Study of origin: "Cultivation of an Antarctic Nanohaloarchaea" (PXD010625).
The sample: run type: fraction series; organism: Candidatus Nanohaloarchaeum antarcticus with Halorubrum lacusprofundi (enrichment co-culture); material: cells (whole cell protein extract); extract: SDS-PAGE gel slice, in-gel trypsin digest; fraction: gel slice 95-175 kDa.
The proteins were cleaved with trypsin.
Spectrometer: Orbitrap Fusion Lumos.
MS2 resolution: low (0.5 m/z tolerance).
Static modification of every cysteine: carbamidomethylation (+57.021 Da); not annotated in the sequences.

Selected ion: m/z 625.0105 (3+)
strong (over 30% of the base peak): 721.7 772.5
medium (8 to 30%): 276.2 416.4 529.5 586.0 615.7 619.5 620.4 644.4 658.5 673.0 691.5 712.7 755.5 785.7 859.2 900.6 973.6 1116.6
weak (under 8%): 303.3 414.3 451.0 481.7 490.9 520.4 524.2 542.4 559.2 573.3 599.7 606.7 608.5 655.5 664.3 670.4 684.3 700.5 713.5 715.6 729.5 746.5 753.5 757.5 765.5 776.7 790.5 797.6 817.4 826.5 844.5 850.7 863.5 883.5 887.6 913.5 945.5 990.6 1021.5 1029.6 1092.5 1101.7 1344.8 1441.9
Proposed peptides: {"GVFKPDISEKNELLAGR": "99%"}
Calculated monoisotopic mass: 1872.0105 Da
Precursor error: -0.4 ppm
Explained intensity: 63%
Measured neutral mass: 1872.010 Da
Fragment ions:
303.3,y3
416.4,y4
529.5,y5
658.5,y6
772.5,y7
900.6,y8
451.0,y8(2+)
1029.6,y9
1116.6,y10
615.7,y11(2+)
1441.9,y13
721.7,y13(2+)
785.7,y14(2+)
859.2,y15(2+)
644.4,b6
757.5,b7
844.5,b8
973.6,b9
1101.7,b10
608.5,b11(2+)
755.5,y7-NH3
712.7,y13-H2O(2+)
826.5,b8-H2O
276.2,a3
673.0,y12(2+) or b12(2+)